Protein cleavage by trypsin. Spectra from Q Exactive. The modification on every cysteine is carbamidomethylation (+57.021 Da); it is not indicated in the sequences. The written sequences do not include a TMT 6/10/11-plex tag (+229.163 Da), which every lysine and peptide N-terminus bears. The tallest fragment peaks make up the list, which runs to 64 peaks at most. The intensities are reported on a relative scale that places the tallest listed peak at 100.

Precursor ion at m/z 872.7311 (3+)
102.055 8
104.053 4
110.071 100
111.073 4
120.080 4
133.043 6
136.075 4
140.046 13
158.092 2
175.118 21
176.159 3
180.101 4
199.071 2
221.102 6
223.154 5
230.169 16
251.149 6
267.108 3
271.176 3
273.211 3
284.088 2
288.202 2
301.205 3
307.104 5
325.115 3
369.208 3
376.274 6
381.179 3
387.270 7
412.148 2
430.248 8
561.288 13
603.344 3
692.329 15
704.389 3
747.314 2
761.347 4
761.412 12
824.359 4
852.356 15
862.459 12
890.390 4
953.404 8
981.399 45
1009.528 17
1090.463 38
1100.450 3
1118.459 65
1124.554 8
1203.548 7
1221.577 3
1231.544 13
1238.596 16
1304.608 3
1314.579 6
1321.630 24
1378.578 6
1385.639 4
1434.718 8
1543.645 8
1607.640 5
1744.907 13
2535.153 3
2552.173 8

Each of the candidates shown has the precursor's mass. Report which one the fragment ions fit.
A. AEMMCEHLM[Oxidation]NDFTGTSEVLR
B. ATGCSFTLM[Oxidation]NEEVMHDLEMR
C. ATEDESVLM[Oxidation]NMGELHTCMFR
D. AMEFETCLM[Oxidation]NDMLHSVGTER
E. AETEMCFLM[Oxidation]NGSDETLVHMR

Answer: A (AEMMCEHLM[Oxidation]NDFTGTSEVLR). Series b and y, matched ions: 21 for A, 2 for B, 3 for C, 4 for D and 3 for E.

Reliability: secure
Peaks accounted for: 102.055: imm E, 104.053: imm M, 110.071: imm H, 111.073: imm H iso1, 120.080: imm F, 133.043: imm C(cam), 158.092: y(1)-NH3, 175.118: y(1), 223.154: internal HL-CO, 230.169: intact tag, 251.149: internal HL, 267.108: internal EH, 271.176: y(2)-NH3, 273.211: a(1), 288.202: y(2), 301.205: b(1), 387.270: y(3), 430.248: b(2), 561.288: b(3), 603.344: y(5), 692.329: b(4), 704.389: y(6), 761.412: y(7), 824.359: a(5), 852.356: b(5), 862.459: y(8), 953.404: a(6), 981.399: b(6), 1009.528: y(9), 1090.463: a(7), 1100.450: b(7)-H2O, 1118.459: b(7), 1124.554: y(10), 1203.548: a(8), 1221.577: y(11)-NH3, 1231.544: b(8), 1238.596: y(11), 1314.579: b(9)-CH4SO, 1321.630: y(12)-CH4SO, 1378.578: b(9), 1385.639: y(12), 1434.718: y(13)-CH4SO, 1543.645: b(11)-CH4SO, 1607.640: b(11)